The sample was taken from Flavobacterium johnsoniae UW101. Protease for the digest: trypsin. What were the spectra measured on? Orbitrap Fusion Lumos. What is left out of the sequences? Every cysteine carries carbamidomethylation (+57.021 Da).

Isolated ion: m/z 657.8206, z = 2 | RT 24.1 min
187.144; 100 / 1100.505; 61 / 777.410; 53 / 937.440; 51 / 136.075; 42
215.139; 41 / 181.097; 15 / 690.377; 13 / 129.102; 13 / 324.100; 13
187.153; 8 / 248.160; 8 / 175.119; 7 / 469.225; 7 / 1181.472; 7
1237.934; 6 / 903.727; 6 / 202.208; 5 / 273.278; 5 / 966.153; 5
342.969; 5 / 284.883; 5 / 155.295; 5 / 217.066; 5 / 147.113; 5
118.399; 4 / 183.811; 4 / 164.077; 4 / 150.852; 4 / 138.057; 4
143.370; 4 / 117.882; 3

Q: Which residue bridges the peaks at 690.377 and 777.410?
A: It works out to 87.033, which fits serine (S) (residue mass 87.032).

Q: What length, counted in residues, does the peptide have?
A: Peptide length = 11 residues.

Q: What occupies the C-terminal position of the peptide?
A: K, that is, lysine.

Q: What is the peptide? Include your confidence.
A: TLYCSSNQLTK
Reliability: very strong

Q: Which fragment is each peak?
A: 187.144 -> a2 | 1100.505 -> y9 | 777.410 -> y7 | 937.440 -> y8 | 136.075 -> Imm-Y | 215.139 -> b2 | 690.377 -> y6 | 129.102 -> y1-H2O | 324.100 -> int YC | 248.160 -> y2 | 469.225 -> y8++ | 147.113 -> y1

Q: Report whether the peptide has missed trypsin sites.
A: The peptide contains none.

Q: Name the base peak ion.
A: What appears at m/z 187.144 is a2, namely the first 2 residues (TL), charge 1+, minus CO.

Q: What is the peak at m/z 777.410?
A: For m/z 777.410, the assignment is y7: the last 7 residues (SSNQLTK), charge 1+.